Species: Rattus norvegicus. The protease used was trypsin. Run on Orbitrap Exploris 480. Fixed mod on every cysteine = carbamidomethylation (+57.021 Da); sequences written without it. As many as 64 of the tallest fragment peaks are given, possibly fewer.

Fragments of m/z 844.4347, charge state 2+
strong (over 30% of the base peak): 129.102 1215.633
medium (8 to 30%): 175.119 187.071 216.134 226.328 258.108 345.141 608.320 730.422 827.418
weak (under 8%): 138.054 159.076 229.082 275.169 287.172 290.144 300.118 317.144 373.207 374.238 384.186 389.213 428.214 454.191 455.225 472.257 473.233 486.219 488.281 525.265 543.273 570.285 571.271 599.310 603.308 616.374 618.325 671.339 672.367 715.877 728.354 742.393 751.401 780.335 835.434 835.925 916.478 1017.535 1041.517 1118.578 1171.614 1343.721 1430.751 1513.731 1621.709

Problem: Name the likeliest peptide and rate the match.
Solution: GEASKPTTADNKVVDR
Certainty: very strong

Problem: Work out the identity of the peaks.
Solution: 159.076 = a2, 175.119 = y1, 187.071 = b2, 216.134 = int. SK, 258.108 = b3, 287.172 = int. ASK, 290.144 = y2, 317.144 = a4, 345.141 = b4, 389.213 = y3, 455.225 = b5-H2O, 473.233 = b5, 486.219 = int. PTTAD, 488.281 = y4, 570.285 = b6, 599.310 = y11-H2O^2, 608.320 = y11^2, 616.374 = y5, 671.339 = b7, 672.367 = y12^2, 715.877 = y13^2, 730.422 = y6, 742.393 = y14-H2O^2, 751.401 = y14^2, 835.434 = parent-H2O^2, 835.925 = parent-NH3^2, 916.478 = y8, 1017.535 = y9, 1118.578 = y10, 1215.633 = y11, 1343.721 = y12, 1430.751 = y13, 1513.731 = b15

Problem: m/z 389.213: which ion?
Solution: m/z 389.213 is assigned as y3, that is, the last 3 residues (VDR), charge 1+.

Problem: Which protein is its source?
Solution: Microtubule-associated protein 6 (Map6, Q63560), residues 517 to 532.